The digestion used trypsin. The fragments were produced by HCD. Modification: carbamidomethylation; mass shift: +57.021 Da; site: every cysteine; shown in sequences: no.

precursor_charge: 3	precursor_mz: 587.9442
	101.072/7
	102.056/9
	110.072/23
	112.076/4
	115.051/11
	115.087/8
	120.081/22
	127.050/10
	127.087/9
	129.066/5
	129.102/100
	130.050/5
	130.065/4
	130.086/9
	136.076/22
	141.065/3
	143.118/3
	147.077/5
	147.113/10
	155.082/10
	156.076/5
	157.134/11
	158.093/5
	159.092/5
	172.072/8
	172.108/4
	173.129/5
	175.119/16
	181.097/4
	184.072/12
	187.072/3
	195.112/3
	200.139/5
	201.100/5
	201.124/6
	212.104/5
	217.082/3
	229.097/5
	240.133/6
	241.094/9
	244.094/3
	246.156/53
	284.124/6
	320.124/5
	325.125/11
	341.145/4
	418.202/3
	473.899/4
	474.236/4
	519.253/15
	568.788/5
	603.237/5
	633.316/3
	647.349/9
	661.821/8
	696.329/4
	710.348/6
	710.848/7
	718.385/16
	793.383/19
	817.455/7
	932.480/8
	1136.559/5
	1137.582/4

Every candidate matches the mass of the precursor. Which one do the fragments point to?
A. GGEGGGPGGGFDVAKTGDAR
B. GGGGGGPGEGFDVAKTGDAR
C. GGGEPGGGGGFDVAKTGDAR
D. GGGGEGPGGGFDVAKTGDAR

B, i.e. GGGGGGPGEGFDVAKTGDAR. Matched b and y fragment ions: 13 for A, 17 for B, 13 for C and 14 for D.

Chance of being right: 0.99
Peaks accounted for: 246.16 (y2), 120.08 (imm F), 175.12 (y1), 718.39 (y7), 519.25 (y5), 115.05 (b2), 325.13 (b6-18), 647.35 (y6), 102.06 (imm E), 661.82 (y13(2+)), 932.48 (y9), 172.07 (b3), 710.85 (y14(2+) M+1), 817.46 (y8), 710.35 (y14(2+)), 284.12 (PGE internal), 568.79 (y11(2+)), 1136.56 (y11), 320.12 (GFD internal), 229.10 (b4), 212.10 (GGP internal), 201.10 (a4), 158.09 (y1-17), 341.15 (GPGE internal), 181.10 (y3(2+)), 244.09 (GEG internal), 418.20 (y4), 633.32 (y12(2+))